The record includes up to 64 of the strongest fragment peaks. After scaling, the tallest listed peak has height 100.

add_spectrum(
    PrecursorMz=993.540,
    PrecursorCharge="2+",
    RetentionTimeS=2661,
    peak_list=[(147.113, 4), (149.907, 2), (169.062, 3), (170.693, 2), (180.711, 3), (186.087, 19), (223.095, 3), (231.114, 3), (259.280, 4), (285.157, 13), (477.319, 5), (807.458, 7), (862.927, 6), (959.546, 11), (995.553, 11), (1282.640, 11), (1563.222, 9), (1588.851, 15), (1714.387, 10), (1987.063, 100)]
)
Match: GQVISEEQRPGTPLFTVK 90%
Mods: none
Monoisotopic mass: 1985.0582 Da
Matched intensity: 32%
Bond coverage: 6 of 17
Protein match: Elongation factor 2 (EFT2, Q5A0M4)
Location: 752-769
Protein's organism: Candida albicans
Measured neutral mass: 1985.065 Da
Residues the ladder does not order: G1-Q2, S5-R9, P10-T12, P13-V17
Identified fragments:
147.11,y1
169.06,b2-NH3
186.09,b2
285.16,b3
959.55,y9
1282.64,b12
1588.85,y14

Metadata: The sample derives from Candida albicans. Recorded for this sample: strain: T0; genotype: wild type; material: cells; medium: YPD; time: exponential phase (OD 1.0-1.5). Digest: trypsin. Which instrument? Q Exactive.